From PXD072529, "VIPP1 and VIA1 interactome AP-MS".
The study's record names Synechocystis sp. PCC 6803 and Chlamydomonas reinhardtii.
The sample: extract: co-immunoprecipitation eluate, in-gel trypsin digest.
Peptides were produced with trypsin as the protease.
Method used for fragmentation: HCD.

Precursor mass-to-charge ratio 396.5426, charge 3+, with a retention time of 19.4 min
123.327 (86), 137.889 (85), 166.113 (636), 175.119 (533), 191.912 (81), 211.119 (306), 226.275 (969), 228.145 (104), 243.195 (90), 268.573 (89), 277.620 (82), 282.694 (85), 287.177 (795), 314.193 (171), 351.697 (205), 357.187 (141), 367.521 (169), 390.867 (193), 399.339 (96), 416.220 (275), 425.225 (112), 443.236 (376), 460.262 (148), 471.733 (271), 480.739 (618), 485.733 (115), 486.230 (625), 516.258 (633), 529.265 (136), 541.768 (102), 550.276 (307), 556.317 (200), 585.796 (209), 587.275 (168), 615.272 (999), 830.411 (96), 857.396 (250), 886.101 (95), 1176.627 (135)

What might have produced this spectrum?
AREEEIERR (prob. 99%)

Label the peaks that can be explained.
ion	m/z
y_1	175.12
y_2++	166.11
y_3	460.26
y_4++	287.18
y_5++	351.70
y_6++	416.22
y_7++	480.74
b_2	228.15
b_3	357.19
b_4	486.23
b_5	615.27
b_7	857.40
y_2-NH3	314.19
y_3-NH3	443.24
y_4-NH3	556.32
y_7-H2O++	471.73
y_8-NH3++	550.28
b_2-NH3	211.12
a_5	587.28
p-NH3+++	390.87

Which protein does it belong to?
Eukaryotic translation initiation factor 3 subunit A (CHLRE_13g564250v5, A0A2K3CZ51, Chlamydomonas reinhardtii), residues 850 to 858.